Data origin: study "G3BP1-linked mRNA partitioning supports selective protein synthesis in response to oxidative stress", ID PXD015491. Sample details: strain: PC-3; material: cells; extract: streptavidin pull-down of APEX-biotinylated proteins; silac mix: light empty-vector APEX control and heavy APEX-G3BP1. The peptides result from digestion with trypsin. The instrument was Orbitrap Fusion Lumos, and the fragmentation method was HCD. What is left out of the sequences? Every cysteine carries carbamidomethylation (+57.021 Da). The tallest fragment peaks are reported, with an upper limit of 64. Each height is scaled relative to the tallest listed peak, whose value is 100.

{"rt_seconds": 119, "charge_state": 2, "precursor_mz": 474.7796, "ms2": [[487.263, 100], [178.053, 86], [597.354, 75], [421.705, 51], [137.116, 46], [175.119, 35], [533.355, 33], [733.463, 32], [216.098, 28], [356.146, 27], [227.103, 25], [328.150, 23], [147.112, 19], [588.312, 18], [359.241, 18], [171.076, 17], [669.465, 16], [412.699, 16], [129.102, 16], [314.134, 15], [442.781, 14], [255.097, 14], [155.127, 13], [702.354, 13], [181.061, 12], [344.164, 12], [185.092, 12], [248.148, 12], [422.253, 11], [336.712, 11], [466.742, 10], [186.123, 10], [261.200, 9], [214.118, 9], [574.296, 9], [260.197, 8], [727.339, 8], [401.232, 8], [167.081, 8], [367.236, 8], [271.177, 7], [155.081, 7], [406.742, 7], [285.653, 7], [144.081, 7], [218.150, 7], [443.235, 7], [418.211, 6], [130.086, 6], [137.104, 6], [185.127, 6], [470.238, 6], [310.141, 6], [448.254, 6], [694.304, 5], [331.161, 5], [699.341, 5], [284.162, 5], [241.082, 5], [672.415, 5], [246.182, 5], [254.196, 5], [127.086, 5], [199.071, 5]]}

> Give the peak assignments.
155.127 = y1+, 254.196 = y2+, 401.232 = y3+, 597.354 = y5+, 733.463 = y6+, 367.236 = y6++, 216.098 = b2+, 137.116 = y1-H2O+, 533.355 = y5-CH4SO+, 669.465 = y6-CH4SO+, 199.071 = b2-NH3+, 442.781 = parent-CH4SO++

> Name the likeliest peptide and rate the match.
{"SQK[Label:13C(6)15N(2)]PVM[Oxidation]VK[Label:13C(6)15N(2)]": 0.99}

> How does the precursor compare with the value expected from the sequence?
m/z (calc) = 474.7795; error = +0.2 ppm.

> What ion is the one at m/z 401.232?
At m/z 401.232 the ion is y3+, which denotes the last 3 residues (MVK), charge 1+.

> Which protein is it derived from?
Large ribosomal subunit protein eL28 (RPL28, P46779), residues 120 to 127.